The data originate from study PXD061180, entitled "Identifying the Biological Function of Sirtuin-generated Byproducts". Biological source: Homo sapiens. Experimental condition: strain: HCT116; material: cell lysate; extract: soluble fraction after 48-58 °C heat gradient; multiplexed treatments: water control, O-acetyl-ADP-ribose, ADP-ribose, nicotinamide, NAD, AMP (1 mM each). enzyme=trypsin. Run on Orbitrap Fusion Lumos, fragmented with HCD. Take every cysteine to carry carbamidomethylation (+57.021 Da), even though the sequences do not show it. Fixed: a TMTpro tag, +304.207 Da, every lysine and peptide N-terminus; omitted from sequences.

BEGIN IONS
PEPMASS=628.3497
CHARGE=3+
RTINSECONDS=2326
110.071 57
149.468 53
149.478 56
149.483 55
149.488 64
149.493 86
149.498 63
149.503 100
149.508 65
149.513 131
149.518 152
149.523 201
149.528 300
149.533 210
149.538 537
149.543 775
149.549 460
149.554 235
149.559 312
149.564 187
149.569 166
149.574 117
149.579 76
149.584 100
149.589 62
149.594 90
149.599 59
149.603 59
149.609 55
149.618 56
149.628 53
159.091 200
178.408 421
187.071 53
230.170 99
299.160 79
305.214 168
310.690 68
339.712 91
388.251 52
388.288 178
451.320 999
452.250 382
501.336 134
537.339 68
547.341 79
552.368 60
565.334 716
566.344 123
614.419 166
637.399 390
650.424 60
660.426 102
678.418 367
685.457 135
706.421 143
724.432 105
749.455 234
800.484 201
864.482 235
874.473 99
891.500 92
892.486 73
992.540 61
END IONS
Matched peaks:
- 451.32: y1 +K
- 637.40: y2 +W
- 706.42: y3 +S[-18.0106]
- 891.50: y5 +GQ
- 452.25: b1 +M[+15.9949]
- 565.33: b2 +L
- 678.42: b3 +L
- 749.46: b4 +A
- 864.48: b5 +D
- 992.54: b6 +Q
- 310.69: y2-NH3²⁺
- 874.47: y5-NH3
- 501.34: b2-CH4SO
- 614.42: b3-CH4SO
- 685.46: b4-CH4SO
- 800.48: b5-CH4SO
- 537.34: a2
- 650.42: a3
- 159.09: imm. W
- 305.21: intact tag
Match: M[+15.9949]LLADQGQS[-18.0106]WK - 0.85
PTMs: oxidation on M1 and dehydration on S9
Chemical formula: C72[13C]14H137N17[15N]4O23S
Precursor mass error: +0.2 ppm
Share of listed intensity explained: 43%
Bonds covered: 9 of 10
Measured neutral mass: 1882.027 Da